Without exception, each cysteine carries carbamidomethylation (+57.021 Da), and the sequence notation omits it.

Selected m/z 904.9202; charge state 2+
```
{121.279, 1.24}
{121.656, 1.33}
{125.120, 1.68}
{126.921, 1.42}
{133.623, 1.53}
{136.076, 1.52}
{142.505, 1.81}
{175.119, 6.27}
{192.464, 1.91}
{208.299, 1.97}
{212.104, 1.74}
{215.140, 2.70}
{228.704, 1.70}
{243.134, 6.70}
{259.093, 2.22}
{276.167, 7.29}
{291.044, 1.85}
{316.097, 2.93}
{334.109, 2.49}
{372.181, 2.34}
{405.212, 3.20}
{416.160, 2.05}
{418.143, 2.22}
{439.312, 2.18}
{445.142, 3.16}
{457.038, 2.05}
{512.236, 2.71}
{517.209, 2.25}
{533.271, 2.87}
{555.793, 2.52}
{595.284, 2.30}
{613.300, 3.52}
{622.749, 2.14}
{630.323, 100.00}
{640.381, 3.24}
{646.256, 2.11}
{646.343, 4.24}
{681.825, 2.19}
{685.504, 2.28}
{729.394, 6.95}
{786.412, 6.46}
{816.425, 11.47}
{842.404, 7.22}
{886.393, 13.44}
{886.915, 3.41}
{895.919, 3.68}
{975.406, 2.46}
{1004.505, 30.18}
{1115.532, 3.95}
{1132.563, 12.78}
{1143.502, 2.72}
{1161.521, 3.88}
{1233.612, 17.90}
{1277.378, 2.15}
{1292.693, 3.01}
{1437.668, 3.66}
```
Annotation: y1 (175.119); y2 (276.167); y3 (405.212); y4 (533.271); y5 (630.323); y6 (729.394); y7 (816.425); y9 (1004.505); y10 (1132.563); y11 (1233.612); y13 (1437.668); b2 (243.134); b3 (372.181); y5-NH3 (613.300); y10-NH3 (1115.532); y12-H2O++ (681.825); b5-CH4SO (512.236); b9-H2O (975.406); b11-H2O (1161.521); a2 (215.140); parent-H2O++ (895.919); int(EE) (259.093); int(EGM[+15.9949]-H2O) (316.097); int(EGM[+15.9949]) (334.109)
Peptide candidates: {"LEEGM[+15.9949]TQTSSVPQETR": "very strong, 99%"}
Formula: C72H121N21O31S; Calculated monoisotopic mass: 1807.8258 Da; Precursor mass error: +0.0 ppm; Matched intensity: 73%; Cleavages seen: 12 of 15; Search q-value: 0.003; Source protein: Histone-lysine N-methyltransferase SETD5 (SETD5, Q9C0A6); Protein's organism: Homo sapiens; Neutral mass: 1807.826 Da; Peptide ends: one end was not made by the enzyme

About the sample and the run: The biological source of the sample is Homo sapiens. Experimental condition: strain: HEK293T; material: cells, anti-FLAG immunoprecipitate (SETD5 gel band); genotype: Flag-SETD5 and OGT overexpression; treatment: Thiamet-G (OGA inhibitor); extract: anti-FLAG immunoprecipitation, in-gel tryptic digest. The digest was prepared with trypsin. Which instrument and fragmentation? Orbitrap Fusion Lumos and HCD.